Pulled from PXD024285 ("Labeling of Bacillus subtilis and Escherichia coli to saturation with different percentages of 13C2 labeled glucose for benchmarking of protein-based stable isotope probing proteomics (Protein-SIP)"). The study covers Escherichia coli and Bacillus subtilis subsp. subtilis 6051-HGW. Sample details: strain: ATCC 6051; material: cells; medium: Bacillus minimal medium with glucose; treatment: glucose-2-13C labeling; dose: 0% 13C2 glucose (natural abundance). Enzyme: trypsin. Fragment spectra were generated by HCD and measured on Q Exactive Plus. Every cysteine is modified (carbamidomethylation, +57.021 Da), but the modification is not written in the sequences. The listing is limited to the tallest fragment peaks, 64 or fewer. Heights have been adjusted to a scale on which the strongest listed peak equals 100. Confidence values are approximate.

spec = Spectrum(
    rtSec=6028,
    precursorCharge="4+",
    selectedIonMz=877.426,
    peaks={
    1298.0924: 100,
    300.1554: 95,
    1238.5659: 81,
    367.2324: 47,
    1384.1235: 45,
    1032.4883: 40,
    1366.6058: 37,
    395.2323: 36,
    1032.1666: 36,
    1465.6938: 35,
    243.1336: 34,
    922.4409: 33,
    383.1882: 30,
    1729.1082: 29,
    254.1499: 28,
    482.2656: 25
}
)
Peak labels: 1238.5659 -> y11, 1366.6058 -> y12 +Q, 1465.6938 -> y13 +V, 1298.0924 -> y23++, 922.4409 -> y25+++ +AV, 1032.1666 -> y28+++ +ETV, 243.1336 -> b2 +EL, 300.1554 -> b3 +G, 395.2323 -> b4-H2O
Likeliest peptide: ELGIETVAVYSEADKDALHVQMADEAFCIGPK
Assignment confidence: 0.90
Modifications: only the fixed ones | Share of listed intensity explained: 67% | Bonds covered: 8 of 31 | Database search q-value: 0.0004 | Taxon: Bacillus subtilis | Residues whose order the peaks leave open: E1-L2, E5-V7, A8-V9, Y10-H19, M22-K32